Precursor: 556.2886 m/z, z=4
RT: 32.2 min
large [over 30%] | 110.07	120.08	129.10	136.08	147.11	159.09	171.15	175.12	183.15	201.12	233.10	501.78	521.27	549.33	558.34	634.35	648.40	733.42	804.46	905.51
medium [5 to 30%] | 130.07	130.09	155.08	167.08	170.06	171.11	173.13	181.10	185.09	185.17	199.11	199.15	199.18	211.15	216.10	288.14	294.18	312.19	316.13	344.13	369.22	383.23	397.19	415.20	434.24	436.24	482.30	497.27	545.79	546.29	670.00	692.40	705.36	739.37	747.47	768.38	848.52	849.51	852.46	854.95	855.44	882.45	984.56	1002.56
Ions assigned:
m/z 147.11: y1 +K
m/z 294.18: y2 +F
m/z 692.40: y6
m/z 705.36: y12²⁺
m/z 854.95: y15²⁺ +VAE
m/z 199.15: b2 +VV
m/z 129.10: y1-H2O
m/z 130.09: y1-NH3
m/z 171.15: a2
m/z 546.29: internal PSITF
m/z 110.07: immonium H
m/z 120.08: immonium F
m/z 159.09: immonium W
Matches:
* VVWEVAEHKEGEHPSITFK (strong, 90%)
Modified residues: none | Residues the ladder does not order: W3-E4, V5-E7, H8-H13, P14-T17

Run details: The proteins had been digested by trypsin. Fragmentation: HCD.